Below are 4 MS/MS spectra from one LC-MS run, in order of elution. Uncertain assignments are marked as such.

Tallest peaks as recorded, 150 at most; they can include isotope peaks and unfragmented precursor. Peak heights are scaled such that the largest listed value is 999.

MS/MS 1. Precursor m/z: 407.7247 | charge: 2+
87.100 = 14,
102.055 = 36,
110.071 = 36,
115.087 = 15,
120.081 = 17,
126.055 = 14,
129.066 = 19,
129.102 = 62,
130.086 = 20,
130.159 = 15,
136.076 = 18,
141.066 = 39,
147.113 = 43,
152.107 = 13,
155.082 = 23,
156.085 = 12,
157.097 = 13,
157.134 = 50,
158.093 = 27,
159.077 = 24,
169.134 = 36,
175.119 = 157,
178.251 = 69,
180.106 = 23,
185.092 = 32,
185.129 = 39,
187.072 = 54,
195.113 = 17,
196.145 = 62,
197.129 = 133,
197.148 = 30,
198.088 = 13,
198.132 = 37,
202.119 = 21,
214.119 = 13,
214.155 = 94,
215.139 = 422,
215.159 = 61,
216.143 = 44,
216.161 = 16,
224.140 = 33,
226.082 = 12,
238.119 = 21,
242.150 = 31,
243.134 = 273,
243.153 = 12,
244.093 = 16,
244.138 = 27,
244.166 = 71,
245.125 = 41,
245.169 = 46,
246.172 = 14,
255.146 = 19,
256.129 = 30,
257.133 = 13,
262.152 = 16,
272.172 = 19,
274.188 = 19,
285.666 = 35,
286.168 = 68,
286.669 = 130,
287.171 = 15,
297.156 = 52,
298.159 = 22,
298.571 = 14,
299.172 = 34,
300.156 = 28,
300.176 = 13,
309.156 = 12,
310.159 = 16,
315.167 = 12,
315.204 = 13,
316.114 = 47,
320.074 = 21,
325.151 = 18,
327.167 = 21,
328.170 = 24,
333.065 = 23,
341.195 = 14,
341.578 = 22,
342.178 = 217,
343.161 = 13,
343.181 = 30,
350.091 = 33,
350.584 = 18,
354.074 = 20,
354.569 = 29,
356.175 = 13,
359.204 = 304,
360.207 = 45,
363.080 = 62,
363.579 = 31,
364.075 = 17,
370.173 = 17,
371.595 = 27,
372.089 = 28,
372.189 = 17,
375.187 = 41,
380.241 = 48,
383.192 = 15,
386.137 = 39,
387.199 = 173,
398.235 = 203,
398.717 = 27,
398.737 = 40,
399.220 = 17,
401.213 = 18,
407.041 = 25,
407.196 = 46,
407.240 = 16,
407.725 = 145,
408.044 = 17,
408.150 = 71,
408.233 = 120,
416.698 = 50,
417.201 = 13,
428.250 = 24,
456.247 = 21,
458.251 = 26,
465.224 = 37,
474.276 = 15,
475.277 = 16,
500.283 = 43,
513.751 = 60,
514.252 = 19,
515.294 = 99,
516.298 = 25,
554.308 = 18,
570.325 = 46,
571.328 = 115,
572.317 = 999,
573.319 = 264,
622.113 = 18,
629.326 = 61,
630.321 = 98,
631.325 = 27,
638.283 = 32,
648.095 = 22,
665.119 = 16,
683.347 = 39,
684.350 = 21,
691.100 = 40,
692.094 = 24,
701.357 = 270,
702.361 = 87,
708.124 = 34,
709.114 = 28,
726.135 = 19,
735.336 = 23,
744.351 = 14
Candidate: LQ[Deamidated]GKDPR
Chance of being right: 0.99
Alternative assignments: none found
Annotation: 158.093 (y1-17) | 159.077 (internal Q[Deamidated]G-28) | 175.119 (y1) | 187.072 (internal Q[Deamidated]G) | 215.139 (a2) | 216.143 (a2 iso1) | 243.134 (b2) | 244.138 (b2 iso1) | 255.146 (y2-17) | 272.172 (y2) | 300.156 (b3) | 315.167 (internal Q[Deamidated]GK) | 342.178 (y6-18^2+) | 370.173 (y3-17) | 387.199 (y3) | 398.717 (parent-18^2+) | 399.220 (parent-18^2+ iso1) | 407.725 (parent^2+) | 428.250 (b4) | 515.294 (y4) | 516.298 (y4 iso1) | 554.308 (y5-18) | 572.317 (y5) | 573.319 (y5 iso1) | 683.347 (y6-18) | 684.350 (y6-18 iso1) | 701.357 (y6) | 702.361 (y6 iso1)

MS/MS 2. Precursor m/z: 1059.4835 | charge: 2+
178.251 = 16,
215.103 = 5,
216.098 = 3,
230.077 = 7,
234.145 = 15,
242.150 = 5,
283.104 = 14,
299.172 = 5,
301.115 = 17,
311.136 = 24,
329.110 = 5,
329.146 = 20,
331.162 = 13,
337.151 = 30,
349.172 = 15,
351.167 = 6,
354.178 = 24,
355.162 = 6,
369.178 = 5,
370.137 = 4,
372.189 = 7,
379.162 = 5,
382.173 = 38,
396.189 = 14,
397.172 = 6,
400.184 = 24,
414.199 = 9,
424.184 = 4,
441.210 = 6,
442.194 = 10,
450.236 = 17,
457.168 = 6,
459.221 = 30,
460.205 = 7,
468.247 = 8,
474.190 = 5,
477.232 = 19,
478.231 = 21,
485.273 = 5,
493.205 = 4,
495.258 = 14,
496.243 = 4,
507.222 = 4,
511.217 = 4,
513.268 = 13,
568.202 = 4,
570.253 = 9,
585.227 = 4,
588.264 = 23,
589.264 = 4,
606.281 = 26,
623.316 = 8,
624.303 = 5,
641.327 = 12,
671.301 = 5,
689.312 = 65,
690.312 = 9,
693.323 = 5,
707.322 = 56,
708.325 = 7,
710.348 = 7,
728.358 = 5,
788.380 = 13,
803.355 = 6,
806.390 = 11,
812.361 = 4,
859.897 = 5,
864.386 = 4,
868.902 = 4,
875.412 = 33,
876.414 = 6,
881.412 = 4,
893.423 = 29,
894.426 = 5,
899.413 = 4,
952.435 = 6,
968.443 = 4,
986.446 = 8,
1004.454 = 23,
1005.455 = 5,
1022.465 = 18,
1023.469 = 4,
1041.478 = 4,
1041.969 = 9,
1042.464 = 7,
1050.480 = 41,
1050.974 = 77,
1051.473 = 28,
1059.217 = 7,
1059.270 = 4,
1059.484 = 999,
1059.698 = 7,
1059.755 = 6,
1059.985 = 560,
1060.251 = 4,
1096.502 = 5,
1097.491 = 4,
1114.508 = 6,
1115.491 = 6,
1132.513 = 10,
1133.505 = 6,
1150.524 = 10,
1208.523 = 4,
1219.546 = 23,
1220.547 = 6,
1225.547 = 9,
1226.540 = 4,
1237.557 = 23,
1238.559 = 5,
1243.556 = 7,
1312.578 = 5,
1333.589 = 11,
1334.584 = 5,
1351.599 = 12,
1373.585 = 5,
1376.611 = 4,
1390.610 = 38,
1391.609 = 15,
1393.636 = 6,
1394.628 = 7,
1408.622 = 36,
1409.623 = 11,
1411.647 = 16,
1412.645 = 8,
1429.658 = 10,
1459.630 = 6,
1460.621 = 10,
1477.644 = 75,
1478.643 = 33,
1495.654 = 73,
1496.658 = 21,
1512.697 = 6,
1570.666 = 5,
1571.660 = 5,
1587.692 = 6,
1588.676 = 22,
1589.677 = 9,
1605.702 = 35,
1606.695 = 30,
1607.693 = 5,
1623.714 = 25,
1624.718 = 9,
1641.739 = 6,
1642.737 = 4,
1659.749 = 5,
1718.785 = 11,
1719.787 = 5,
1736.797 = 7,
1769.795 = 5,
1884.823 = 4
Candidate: unknown

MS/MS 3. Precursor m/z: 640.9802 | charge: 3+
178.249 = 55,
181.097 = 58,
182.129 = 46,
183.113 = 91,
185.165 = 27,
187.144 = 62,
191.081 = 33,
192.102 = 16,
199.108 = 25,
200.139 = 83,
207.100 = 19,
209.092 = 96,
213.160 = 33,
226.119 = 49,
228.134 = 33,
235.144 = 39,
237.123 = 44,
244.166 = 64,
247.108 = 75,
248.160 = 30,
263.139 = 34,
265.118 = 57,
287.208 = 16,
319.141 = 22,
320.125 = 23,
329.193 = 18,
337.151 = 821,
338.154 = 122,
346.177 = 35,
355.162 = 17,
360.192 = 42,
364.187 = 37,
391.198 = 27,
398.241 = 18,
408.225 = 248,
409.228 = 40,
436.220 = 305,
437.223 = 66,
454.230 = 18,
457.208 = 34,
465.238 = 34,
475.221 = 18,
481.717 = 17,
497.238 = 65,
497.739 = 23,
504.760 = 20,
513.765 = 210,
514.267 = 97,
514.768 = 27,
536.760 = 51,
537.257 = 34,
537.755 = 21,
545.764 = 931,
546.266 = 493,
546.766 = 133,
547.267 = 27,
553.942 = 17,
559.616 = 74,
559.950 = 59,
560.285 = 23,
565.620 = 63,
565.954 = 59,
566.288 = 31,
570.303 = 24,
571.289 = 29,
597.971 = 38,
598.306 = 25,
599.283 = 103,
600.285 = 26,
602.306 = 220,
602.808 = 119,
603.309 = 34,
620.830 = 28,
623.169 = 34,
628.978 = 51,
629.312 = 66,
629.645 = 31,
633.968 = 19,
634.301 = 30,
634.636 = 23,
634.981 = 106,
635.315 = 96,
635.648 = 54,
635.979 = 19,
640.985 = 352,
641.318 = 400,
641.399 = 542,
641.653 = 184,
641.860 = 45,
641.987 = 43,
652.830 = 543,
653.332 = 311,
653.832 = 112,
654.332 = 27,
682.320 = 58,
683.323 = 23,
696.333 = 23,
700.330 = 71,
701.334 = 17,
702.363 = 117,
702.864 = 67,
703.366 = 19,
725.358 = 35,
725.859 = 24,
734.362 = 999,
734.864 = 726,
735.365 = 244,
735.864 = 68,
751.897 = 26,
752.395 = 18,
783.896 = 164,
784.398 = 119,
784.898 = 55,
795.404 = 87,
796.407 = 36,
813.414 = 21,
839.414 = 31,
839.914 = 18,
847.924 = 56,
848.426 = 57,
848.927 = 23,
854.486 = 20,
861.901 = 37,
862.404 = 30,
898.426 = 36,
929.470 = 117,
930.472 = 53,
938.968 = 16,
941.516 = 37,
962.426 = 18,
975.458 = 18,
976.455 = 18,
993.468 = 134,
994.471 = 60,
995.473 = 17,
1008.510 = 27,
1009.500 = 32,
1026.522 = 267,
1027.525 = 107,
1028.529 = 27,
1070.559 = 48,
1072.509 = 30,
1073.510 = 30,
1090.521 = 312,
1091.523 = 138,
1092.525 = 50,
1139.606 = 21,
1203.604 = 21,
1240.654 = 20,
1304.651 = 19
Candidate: EPQVYTLPPSQE[Methyl]E[Methyl]M[Oxidation]TK
Chance of being right: 0.55
Alternative assignments: EPQVYTLPPSREEM[Oxidation]TK 0.25; EPQVYTLPP[Oxidation]SQE[Methyl]E[Methyl]MTK 0.05
Annotation for the leading candidate: 199.108 (a2) | 200.139 (internal QV-28) | 209.092 (b2-18) | 226.119 (internal PQ) | 228.134 (internal QV) | 235.144 (internal VY-28) | 237.123 (internal YT-28) | 247.108 (internal YT-18) | 248.160 (y2) | 263.139 (internal VY) | 265.118 (internal YT) | 337.151 (b3-18) | 338.154 (b3-18 iso1) | 355.162 (b3) | 391.198 (internal QVY) | 436.220 (b4-18) | 437.223 (b4-18 iso1) | 454.230 (b4) | 465.238 (y8-64^2+) | 497.238 (y8^2+) | 497.739 (y8^2+ iso1) | 513.765 (y9-64^2+) | 514.267 (y9-64^2+ iso1) | 514.768 (y9-64^2+ iso2) | 536.760 (y9-18^2+) | 537.257 (y9-18^2+ iso1) | 537.755 (y9-18^2+ iso2) | 545.764 (y9^2+) | 546.266 (y9^2+ iso1) | 546.766 (y9^2+ iso2) | 547.267 (y9^2+ iso3) | 565.620 (y14^3+) | 565.954 (y14^3+ iso1) | 566.288 (y14^3+ iso2) | 570.303 (y10-64^2+) | 597.971 (y15^3+) | 598.306 (y15^3+ iso1) | 599.283 (b5-18) | 600.285 (b5-18 iso1) | 602.306 (y10^2+) | 602.808 (y10^2+ iso1) | 603.309 (y10^2+ iso2) | 620.830 (y11-64^2+) | 634.981 (parent-18^3+) | 635.315 (parent-18^3+ iso1) | 635.648 (parent-18^3+ iso2) | 635.979 (parent-18^3+ iso3) | 640.985 (parent^3+) | 641.318 (parent^3+ iso1) | 641.653 (parent^3+ iso2) | 641.987 (parent^3+ iso3) | 652.830 (y11^2+) | 653.332 (y11^2+ iso1) | 653.832 (y11^2+ iso2) | 654.332 (y11^2+ iso3) | 700.330 (b6-18) | 701.334 (b6-18 iso1) | 702.363 (y12-64^2+) | 702.864 (y12-64^2+ iso1) | 703.366 (y12-64^2+ iso2) | 725.358 (y12-18^2+) | 725.859 (y12-18^2+ iso1) | 734.362 (y12^2+) | 734.864 (y12^2+ iso1) | 735.365 (y12^2+ iso2) | 735.864 (y12^2+ iso3) | 751.897 (y13-64^2+) | 752.395 (y13-64^2+ iso1) | 783.896 (y13^2+) | 784.398 (y13^2+ iso1) | 784.898 (y13^2+ iso2) | 813.414 (b7-18) | 839.414 (y14-17^2+) | 839.914 (y14-17^2+ iso1) | 847.924 (y14^2+) | 848.426 (y14^2+ iso1) | 848.927 (y14^2+ iso2) | 929.470 (y8-64) | 930.472 (y8-64 iso1) | 975.458 (y8-18) | 976.455 (y8-18 iso1) | 993.468 (y8) | 994.471 (y8 iso1) | 995.473 (y8 iso2) | 1008.510 (b9-17) | 1026.522 (y9-64) | 1027.525 (y9-64 iso1) | 1028.529 (y9-64 iso2) | 1072.509 (y9-18) | 1073.510 (y9-18 iso1) | 1090.521 (y9) | 1091.523 (y9 iso1) | 1092.525 (y9 iso2) | 1139.606 (y10-64) | 1203.604 (y10) | 1240.654 (y11-64) | 1304.651 (y11)

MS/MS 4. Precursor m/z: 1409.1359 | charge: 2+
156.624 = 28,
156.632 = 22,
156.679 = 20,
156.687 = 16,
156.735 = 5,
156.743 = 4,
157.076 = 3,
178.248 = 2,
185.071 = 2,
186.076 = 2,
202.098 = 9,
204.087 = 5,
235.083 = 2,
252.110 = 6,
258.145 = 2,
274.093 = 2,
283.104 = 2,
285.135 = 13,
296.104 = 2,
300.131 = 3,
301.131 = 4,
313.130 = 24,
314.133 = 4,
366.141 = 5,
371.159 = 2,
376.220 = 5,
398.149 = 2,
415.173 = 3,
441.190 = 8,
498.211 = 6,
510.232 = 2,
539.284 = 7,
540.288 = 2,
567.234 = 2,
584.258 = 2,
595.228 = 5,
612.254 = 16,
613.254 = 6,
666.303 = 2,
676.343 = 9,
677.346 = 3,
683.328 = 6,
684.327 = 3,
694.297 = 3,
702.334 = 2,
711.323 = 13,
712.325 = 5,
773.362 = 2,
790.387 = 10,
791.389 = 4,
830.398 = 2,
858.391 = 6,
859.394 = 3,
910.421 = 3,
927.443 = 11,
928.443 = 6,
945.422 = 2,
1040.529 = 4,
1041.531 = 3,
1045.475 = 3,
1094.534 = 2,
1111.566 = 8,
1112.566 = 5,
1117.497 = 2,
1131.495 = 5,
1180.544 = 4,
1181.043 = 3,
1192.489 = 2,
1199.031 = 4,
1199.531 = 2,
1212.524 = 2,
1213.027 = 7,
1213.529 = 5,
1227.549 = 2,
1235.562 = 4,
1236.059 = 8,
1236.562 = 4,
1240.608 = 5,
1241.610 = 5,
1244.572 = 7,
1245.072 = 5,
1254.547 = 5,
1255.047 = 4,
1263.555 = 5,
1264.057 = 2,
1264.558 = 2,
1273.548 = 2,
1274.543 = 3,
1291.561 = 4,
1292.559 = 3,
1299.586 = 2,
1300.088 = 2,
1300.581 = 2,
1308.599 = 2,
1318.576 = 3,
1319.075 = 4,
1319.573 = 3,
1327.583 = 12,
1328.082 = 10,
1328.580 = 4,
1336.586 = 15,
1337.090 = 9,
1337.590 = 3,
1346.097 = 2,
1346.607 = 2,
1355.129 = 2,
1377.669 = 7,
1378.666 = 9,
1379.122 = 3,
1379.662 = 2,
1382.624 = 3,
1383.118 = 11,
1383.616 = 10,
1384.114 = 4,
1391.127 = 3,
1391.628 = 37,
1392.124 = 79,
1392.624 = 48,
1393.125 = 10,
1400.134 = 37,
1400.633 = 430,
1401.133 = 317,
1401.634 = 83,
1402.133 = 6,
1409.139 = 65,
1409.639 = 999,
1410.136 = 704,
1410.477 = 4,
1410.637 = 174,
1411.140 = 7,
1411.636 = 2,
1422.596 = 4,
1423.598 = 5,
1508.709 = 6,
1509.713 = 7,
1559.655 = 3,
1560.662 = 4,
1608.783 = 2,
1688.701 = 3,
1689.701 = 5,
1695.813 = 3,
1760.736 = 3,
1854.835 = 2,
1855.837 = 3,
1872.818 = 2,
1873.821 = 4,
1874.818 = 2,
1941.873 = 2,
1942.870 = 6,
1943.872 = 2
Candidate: W[Oxidation]QQGNVFSC[Carbamidomethyl]SVMHEALHNHYTQK
Chance of being right: 0.35
Alternative assignments: none found
Annotation: 252.110 (internal HN) | 258.145 (y2-17) | 300.131 (internal QGN) | 301.131 (internal HY) | 313.130 (b2-18) | 314.133 (b2-18 iso1) | 376.220 (y3) | 398.149 (internal MHE) | 415.173 (internal NHY) | 441.190 (b3-18) | 498.211 (b4-18) | 539.284 (y4) | 540.288 (y4 iso1) | 612.254 (b5-18) | 613.254 (b5-18 iso1) | 676.343 (y5) | 677.346 (y5 iso1) | 711.323 (b6-18) | 712.325 (b6-18 iso1) | 773.362 (y6-17) | 790.387 (y6) | 791.389 (y6 iso1) | 858.391 (b7-18) | 859.394 (b7-18 iso1) | 910.421 (y7-17) | 927.443 (y7) | 928.443 (y7 iso1) | 945.422 (b8-18) | 1040.529 (y8) | 1041.531 (y8 iso1) | 1094.534 (y9-17) | 1111.566 (y9) | 1112.566 (y9 iso1) | 1131.495 (b19-17^2+) | 1192.489 (b10-18) | 1212.524 (b20-18^2+) | 1213.027 (b20-17^2+) | 1213.529 (b20-17^2+ iso1) | 1235.562 (y21-17^2+) | 1236.059 (y21-17^2+ iso1) | 1236.562 (y21-17^2+ iso2) | 1240.608 (y10) | 1241.610 (y10 iso1) | 1291.561 (b11-18) | 1292.559 (b11-18 iso1) | 1299.586 (y22-17^2+) | 1300.088 (y22-17^2+ iso1) | 1300.581 (y22-17^2+ iso2) | 1327.583 (b22-17^2+) | 1328.082 (b22-17^2+ iso1) | 1328.580 (b22-17^2+ iso2) | 1377.669 (y11) | 1378.666 (y11 iso1) | 1379.662 (y11 iso2) | 1400.134 (parent-18^2+) | 1400.633 (parent-17^2+) | 1401.133 (parent-17^2+ iso1) | 1401.634 (parent-17^2+ iso2) | 1402.133 (parent-17^2+ iso3) | 1409.139 (parent^2+) | 1422.596 (b12-18) | 1423.598 (b12-18 iso1) | 1508.709 (y12) | 1509.713 (y12 iso1) | 1559.655 (b13-18) | 1560.662 (b13-18 iso1) | 1688.701 (b14-18) | 1689.701 (b14-18 iso1) | 1854.835 (y15) | 1855.837 (y15 iso1) | 1872.818 (b16-18) | 1873.821 (b16-18 iso1) | 1874.818 (b16-18 iso2) | 1941.873 (y16)

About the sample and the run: The sample was sourced from Homo sapiens. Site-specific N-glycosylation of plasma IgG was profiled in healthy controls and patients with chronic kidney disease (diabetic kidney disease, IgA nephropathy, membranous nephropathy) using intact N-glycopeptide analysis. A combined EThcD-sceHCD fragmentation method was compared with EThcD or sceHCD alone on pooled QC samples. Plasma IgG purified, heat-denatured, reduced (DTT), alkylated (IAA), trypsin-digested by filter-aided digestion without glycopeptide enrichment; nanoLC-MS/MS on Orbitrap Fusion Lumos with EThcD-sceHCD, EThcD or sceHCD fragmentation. Digested with trypsin. Instrument: Orbitrap Fusion Lumos; fragmentation: HCD.